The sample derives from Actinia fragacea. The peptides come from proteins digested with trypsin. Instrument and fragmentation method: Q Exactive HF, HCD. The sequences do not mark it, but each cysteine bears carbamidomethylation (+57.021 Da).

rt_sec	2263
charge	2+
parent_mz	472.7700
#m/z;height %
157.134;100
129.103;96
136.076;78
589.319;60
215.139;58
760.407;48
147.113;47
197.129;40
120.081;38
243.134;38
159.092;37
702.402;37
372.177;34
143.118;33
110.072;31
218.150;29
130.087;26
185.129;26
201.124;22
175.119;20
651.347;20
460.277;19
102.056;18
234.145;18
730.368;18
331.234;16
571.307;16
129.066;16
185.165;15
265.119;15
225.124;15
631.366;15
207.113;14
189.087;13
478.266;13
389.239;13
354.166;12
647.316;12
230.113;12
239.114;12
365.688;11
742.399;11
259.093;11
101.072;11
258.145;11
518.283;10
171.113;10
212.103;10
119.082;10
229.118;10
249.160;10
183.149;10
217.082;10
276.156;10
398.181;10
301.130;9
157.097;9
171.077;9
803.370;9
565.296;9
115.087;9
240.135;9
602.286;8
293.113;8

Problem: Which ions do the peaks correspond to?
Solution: 147.11 = y1, 218.15 = y2, 331.23 = y3, 460.28 = y4, 589.32 = y5, 702.40 = y6, 243.13 = b2, 129.10 = y1-H2O, 130.09 = y1-NH3, 201.12 = y2-NH3, 571.31 = y5-H2O, 225.12 = b2-H2O, 102.06 = a1, 215.14 = a2, 354.17 = int IEE-H2O, 372.18 = int IEE

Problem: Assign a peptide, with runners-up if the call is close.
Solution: ELIEEIAK (confidence 0.99)